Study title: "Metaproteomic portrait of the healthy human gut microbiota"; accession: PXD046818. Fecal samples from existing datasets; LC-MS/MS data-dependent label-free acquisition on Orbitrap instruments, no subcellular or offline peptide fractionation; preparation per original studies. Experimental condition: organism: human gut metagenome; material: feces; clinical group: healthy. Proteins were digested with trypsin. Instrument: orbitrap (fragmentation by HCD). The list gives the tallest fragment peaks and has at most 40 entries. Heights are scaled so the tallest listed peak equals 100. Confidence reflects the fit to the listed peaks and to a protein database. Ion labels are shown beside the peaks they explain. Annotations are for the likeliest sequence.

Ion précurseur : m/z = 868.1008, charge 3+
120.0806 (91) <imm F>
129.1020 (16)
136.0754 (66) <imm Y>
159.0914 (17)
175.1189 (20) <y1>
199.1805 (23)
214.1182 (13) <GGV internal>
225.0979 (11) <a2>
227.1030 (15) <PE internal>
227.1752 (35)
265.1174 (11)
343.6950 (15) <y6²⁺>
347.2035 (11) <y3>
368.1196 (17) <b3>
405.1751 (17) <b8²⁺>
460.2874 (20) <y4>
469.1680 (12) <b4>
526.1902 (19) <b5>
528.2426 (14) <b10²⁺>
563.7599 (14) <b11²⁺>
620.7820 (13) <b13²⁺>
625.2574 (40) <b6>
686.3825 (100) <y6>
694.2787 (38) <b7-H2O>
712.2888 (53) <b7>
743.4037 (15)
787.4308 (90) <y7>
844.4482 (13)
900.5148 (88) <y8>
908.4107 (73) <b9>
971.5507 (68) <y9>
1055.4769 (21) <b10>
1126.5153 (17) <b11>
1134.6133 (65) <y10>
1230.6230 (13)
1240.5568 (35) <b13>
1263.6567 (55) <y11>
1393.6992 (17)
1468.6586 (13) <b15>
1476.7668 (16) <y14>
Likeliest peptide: DHDTGVSPVFAGGVEYAITPEIATR
Match confidence: secure, 99%
Lower-ranked matches: n/a
Chemical formula: C115H176N30O39
Theoretical neutral mass: 2601.2711 Da
Precursor error: +3.6 ppm
Matched intensity: 88%